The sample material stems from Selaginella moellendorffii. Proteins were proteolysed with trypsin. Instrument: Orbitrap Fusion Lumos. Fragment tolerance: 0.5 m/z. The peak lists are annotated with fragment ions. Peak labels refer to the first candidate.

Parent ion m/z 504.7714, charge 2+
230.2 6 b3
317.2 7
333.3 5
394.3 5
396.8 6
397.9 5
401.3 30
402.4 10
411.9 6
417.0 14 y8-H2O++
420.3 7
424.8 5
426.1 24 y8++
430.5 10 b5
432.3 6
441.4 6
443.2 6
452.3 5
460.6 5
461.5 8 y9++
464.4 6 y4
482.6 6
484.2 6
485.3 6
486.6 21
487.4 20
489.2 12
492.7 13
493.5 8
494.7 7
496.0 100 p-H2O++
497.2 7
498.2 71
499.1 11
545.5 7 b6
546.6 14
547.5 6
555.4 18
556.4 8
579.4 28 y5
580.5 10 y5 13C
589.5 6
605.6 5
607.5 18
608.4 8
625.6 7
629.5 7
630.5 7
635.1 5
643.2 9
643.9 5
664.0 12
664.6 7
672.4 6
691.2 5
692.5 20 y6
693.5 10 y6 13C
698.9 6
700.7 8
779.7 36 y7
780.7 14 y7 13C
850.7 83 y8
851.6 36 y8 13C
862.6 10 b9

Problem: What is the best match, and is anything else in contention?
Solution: SAASLDGFLK [high, 99%]